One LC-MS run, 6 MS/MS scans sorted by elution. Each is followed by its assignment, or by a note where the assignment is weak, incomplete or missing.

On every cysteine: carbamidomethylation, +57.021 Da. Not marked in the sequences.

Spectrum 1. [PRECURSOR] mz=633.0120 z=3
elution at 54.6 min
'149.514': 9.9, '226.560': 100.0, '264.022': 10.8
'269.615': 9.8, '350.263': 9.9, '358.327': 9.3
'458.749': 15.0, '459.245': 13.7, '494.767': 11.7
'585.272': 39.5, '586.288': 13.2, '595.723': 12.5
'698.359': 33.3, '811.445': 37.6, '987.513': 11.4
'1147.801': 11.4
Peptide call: M(+15.99)LKELGVEAVIIGHSER (confidence 90%)
Elemental formula: C82H141N23O26S
Calculated monoisotopic mass: 1896.0139 Da
Order taken from the database: M1-E8, G13-R17
Peaks accounted for: 585.27 -> y5, 698.36 -> y6 +I, 811.45 -> y7 +I, 458.75 -> b8 2+, 987.51 -> b9 +A

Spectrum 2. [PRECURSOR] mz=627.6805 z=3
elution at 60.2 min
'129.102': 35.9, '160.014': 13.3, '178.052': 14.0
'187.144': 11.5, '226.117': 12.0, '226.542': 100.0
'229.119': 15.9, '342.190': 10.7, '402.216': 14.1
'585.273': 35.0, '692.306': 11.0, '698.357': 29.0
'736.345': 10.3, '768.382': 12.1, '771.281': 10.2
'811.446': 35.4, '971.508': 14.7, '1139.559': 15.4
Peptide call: MLKELGVEAVIIGHSER (confidence 90%)
Elemental formula: C82H141N23O25S
Calculated monoisotopic mass: 1880.0190 Da
Order taken from the database: M1-A9, G13-R17
Peaks accounted for: 585.27 -> y5, 698.36 -> y6 +I, 811.45 -> y7 +I, 971.51 -> b9

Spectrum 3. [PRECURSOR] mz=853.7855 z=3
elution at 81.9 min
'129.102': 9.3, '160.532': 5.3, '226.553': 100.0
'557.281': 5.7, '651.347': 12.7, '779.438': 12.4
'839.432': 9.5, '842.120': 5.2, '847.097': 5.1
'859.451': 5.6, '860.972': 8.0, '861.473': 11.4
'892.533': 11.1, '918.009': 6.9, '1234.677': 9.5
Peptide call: (-17.03)-QGVSQDKLSGTIQNDILKEYIAR (confidence 60%); anything else (confidence 40%)
Peaks accounted for: 651.35 -> y5, 779.44 -> y6 +K, 892.53 -> y7 +L, 1234.68 -> y10 +NDI, 860.97 -> y15 2+, 839.43 -> b8, 861.47 -> y15 2+ iso1

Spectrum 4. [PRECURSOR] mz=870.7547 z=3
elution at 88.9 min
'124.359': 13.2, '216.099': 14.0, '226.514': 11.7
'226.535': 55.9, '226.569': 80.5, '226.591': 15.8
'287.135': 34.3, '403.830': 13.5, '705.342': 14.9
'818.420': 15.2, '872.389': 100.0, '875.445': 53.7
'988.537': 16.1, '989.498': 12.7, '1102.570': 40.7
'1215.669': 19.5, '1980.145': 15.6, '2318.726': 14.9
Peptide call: SGAAISM(+15.99)PGMM(+15.99)DTILNLGLNDETVK (confidence 30%); SGAAISM(+15.99)PGM(+15.99)MDTILNLGLNDETVK (confidence 30%); SGAAISMPGM(+15.99)M(+15.99)DTILNLGLNDETVK (confidence 25%)
Peaks accounted for, taking the likeliest candidate: 705.34 -> y6, 818.42 -> y7 +L, 875.45 -> y8 +G, 988.54 -> y9 +L, 1102.57 -> y10 +N, 1215.67 -> y11 +L, 216.10 -> b3 +SGA, 287.14 -> b4 +A

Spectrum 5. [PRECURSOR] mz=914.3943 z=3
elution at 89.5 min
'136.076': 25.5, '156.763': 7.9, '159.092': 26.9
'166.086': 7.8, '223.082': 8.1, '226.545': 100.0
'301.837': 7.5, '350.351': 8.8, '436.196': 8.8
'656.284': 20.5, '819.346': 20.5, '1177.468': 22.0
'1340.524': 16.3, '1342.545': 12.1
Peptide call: VM(+15.99)NGTFVTVYSWYDNEYGYTCR (confidence 60%); anything else (confidence 40%)
Peaks accounted for: 436.20 -> y3 +TCR, 656.28 -> y5 +GY, 819.35 -> y6 +Y, 1177.47 -> y9 +DNE, 1340.52 -> y10 +Y, 136.08 -> imm(Y), 159.09 -> imm(W)

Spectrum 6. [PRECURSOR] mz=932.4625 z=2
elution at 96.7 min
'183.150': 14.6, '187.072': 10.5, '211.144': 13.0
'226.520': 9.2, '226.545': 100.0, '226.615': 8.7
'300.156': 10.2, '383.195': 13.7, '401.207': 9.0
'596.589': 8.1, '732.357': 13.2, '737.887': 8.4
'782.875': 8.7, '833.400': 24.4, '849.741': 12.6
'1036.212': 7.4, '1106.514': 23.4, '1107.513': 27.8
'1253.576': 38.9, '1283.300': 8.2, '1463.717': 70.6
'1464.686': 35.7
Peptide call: EGLTPIFCIGETLEER (confidence 90%)
Elemental formula: C81H130N20O28S
Calculated monoisotopic mass: 1862.9084 Da
Order taken from the database: E1-G2, P5-I6, C8-I9, G10-R16
Peaks accounted for: 833.40 -> y7, 1106.51 -> y9 +CI, 1253.58 -> y10 +F, 1463.72 -> y12 +PI, 732.36 -> y12 2+, 782.88 -> y13 2+ +T, 187.07 -> b2 +EG, 300.16 -> b3 +L, 401.21 -> b4 +T, 383.20 -> b4-H2O, 183.15 -> internal-PI-CO, 211.14 -> internal-PI, 1107.51 -> y9 iso1

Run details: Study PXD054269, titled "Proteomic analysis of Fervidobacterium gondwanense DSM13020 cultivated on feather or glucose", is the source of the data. The sample material stems from Fervidobacterium gondwanense DSM 13020. Proteins extracted by bead-beating, short SDS-PAGE migration, single band excised, cysteine alkylation, trypsin digestion; peptides analysed on Orbitrap Exploris 480 in data-dependent mode; spectral counting quantification. Conditions of this sample: strain: DSM 13020; genome: CP126501. For digestion, trypsin was used. Instrument of acquisition: Orbitrap Exploris 480.